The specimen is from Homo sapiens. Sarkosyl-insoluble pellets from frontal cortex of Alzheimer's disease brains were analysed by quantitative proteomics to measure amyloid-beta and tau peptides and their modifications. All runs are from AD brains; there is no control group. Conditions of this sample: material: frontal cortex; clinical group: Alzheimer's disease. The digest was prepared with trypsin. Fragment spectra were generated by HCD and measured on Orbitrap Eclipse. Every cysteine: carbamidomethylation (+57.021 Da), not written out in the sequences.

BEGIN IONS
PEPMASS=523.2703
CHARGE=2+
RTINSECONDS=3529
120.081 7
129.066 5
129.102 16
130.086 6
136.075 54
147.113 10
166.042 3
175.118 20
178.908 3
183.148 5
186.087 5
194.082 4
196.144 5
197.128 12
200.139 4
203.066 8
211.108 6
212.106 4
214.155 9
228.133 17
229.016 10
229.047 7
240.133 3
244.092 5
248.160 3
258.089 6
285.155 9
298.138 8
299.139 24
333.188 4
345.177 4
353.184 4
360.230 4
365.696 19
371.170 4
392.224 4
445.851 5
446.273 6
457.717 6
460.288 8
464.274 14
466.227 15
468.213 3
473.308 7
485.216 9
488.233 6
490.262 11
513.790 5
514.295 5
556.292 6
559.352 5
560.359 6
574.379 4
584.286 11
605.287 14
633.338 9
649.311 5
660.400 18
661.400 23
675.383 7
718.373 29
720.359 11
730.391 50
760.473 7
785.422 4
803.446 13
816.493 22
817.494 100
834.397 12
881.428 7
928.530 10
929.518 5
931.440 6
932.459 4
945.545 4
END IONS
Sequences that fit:
1. DSIPCLNVK	99%
Chemical formula: C44H76N12O15S; Theoretical neutral mass: 1044.5274 Da; Error: -1.3 ppm; Share of listed intensity explained: 16%; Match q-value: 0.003; Protein match: Syntaxin-binding protein 5-like (STXBP5L, Q9Y2K9); Residues: 605-613; Organism: Homo sapiens; Order taken from the database: D1-S2, L6-V8
Labelled peaks: 147.113 = y1, 473.308 = y4, 633.338 = y5, 730.391 = y6, 365.696 = y6++, 203.066 = b2, 129.102 = y1-H2O, 130.086 = y1-NH3, 298.138 = b3-H2O
Probable co-eluting peptide: VQGVSLTALR (2+, m/z 522.31): 175.118 = y1, 228.133 = b2, 285.155 = b3, 460.288 = y4, 660.400 = y6, 816.493 = y8